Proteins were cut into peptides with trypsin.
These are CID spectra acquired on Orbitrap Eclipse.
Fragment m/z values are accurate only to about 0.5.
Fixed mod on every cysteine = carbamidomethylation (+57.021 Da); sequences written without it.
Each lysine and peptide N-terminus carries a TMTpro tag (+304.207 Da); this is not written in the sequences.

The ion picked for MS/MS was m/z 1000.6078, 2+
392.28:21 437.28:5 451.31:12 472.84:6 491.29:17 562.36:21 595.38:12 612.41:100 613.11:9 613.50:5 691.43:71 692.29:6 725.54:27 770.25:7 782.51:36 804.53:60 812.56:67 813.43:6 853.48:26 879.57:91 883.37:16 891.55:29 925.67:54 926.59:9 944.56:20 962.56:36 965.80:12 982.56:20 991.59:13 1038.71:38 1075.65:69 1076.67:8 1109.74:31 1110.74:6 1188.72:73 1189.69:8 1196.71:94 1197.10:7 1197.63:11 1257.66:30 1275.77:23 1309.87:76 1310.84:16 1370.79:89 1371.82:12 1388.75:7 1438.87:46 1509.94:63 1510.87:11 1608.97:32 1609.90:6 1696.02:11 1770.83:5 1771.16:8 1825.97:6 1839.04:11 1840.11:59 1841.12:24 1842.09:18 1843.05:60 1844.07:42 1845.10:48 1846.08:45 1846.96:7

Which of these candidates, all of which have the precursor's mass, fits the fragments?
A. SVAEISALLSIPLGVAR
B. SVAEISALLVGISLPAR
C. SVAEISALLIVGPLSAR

A. b and y ions matched to peaks: 23 for A, 19 for B and 19 for C.

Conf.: 99%
Peak annotations: y6 (612.41), y7 +I (725.54), y8 +S (812.56), y9 +L (925.67), y10 +L (1038.71), y11 +A (1109.74), y12 +S (1196.71), y13 +I (1309.87), y14 +E (1438.87), y15 +A (1509.94), y16 +V (1608.97), b1 +S (392.28), b2 +V (491.29), b3 +A (562.36), b4 +E (691.43), b5 +I (804.53), b6 +S (891.55), b7 +A (962.56), b8 +L (1075.65), b9 +L (1188.72), b10 +S (1275.77), b11 +I (1388.75), b16 (1825.97), y6-NH3 (595.38), b7-H2O (944.56), parent-H2O++ (991.59), b4 M+1 (692.29), y8 M+1 (813.43), y9 M+1 (926.59), b8 M+1 (1076.67), y11 M+1 (1110.74), b9 M+1 (1189.69), y13 M+1 (1310.84), y15 M+1 (1510.87), y16 M+1 (1609.90)